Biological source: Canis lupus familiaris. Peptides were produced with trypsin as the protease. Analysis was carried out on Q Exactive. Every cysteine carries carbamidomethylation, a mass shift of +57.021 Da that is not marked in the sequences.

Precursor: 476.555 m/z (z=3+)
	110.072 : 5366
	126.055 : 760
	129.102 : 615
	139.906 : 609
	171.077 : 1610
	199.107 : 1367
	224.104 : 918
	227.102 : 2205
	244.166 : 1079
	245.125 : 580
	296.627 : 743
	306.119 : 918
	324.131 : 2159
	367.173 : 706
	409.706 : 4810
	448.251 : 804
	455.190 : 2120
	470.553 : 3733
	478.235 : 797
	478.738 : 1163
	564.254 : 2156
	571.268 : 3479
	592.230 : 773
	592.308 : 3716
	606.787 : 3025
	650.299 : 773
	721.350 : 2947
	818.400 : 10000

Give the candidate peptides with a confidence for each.
QSAGEHPEGSSVSR (99%)

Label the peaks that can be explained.
| m/z | ion |
|---|---|
| 110.072 | imm. H |
| 199.107 | int(PE-CO) |
| 227.102 | int(PE) |
| 245.125 | y2-NH3 |
| 296.627 | b6-H2O++ |
| 306.119 | int(GEH-H2O) |
| 324.131 | int(GEH) |
| 409.706 | y8++ |
| 448.251 | y4 |
| 455.190 | b5-H2O |
| 470.553 | precursor-H2O+++ |
| 478.235 | y9++ |
| 571.268 | y11++ |
| 592.308 | y6 |
| 606.787 | y12++ |
| 650.299 | y13++ |
| 721.350 | y7 |
| 818.400 | y8 |

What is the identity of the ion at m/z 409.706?
The annotation at m/z 409.706 is y8++, which stands for the last 8 residues (PEGSSVSR), charge 2+.

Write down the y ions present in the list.
y4, y6, y7, y8, y9, y11, y12 and y13.

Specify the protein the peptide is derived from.
Cystin 1 (CYS1, A0A8P0PGC7), residues 130 to 143; number of other genes with the same peptide: 1.

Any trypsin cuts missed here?
There are none.